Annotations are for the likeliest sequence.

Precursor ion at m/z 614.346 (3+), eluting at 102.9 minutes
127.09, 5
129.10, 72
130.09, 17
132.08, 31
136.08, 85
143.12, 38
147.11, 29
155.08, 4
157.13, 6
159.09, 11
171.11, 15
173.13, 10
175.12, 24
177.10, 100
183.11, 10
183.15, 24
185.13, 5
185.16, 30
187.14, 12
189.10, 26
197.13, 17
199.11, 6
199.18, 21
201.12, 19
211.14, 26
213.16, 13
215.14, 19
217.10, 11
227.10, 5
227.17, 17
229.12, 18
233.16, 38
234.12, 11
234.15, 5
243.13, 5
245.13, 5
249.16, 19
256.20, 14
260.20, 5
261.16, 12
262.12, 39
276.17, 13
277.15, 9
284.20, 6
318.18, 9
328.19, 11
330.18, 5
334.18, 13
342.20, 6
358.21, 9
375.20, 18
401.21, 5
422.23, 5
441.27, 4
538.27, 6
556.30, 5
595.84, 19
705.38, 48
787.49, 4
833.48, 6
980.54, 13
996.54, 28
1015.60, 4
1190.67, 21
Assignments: 129.10 (y1-H2O); 130.09 (y1-NH3); 136.08 (Y immonium); 147.11 (y1); 159.09 (y3-H2O²⁺); 177.10 (a1); 234.12 (a2); 234.15 (y2); 262.12 (b2); 334.18 (int GLY); 358.21 (int PLF); 375.20 (b3); 422.23 (y4); 538.27 (b4); 595.84 (y11²⁺); 705.38 (y7); 833.48 (y8); 980.54 (y9); 1190.67 (y11)
Top candidate: [Carbamidomethyl]-FGLYLPLFKPSVSTSK
Reliability: 70%
Precursor neutral mass: 1840.016 Da

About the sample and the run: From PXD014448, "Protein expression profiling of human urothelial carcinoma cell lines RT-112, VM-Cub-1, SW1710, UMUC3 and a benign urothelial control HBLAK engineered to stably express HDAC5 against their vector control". Sample: Homo sapiens. The sample: strain: SW1710; material: cultured cells; genotype: empty vector control; health: urothelial carcinoma; medium: DMEM GlutaMAX with 10% fetal calf serum. The proteins had been digested by trypsin. Instrument = Q Exactive; fragmentation = HCD.